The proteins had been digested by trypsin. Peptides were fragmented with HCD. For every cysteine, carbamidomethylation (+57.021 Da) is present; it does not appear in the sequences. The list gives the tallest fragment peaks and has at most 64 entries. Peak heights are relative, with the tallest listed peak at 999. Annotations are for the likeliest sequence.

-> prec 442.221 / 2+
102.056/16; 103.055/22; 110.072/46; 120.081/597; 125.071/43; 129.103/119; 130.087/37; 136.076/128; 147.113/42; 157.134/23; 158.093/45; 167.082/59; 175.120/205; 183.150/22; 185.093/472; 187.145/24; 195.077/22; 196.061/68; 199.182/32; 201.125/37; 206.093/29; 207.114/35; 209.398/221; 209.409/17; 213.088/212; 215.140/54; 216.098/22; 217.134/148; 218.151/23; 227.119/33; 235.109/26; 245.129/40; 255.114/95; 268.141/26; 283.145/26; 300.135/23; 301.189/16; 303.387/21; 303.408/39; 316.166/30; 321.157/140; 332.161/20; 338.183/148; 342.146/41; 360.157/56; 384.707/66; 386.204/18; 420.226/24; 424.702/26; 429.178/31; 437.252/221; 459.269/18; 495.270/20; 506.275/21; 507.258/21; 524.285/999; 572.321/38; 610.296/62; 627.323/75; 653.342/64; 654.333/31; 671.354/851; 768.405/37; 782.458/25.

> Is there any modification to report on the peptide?
None.

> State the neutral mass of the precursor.
882.427 Da, found by subtracting 1.00728 from the m/z and multiplying the difference by 2.

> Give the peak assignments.
m/z 120.081: immonium F
m/z 136.076: immonium Y
m/z 158.093: y1-NH3
m/z 175.120: y1
m/z 185.093: a2
m/z 195.077: b2-H2O
m/z 207.114: FS-CO internal
m/z 213.088: b2
m/z 217.134: PF-CO internal
m/z 235.109: FS internal
m/z 245.129: PF internal
m/z 321.157: y2-NH3
m/z 332.161: a3
m/z 338.183: y2
m/z 342.146: b3-H2O
m/z 360.157: b3
m/z 384.707: y6^2
m/z 420.226: y3-NH3
m/z 429.178: b4-H2O
m/z 437.252: y3
m/z 506.275: y4-H2O
m/z 507.258: y4-NH3
m/z 524.285: y4
m/z 653.342: y5-H2O
m/z 654.333: y5-NH3
m/z 671.354: y5
m/z 768.405: y6

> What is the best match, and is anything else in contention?
DPFSVYR
Confidence in the match: 0.99

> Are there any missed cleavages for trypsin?
The peptide contains none.

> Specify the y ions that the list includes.
y1, y2, y3, y4, y5 and y6.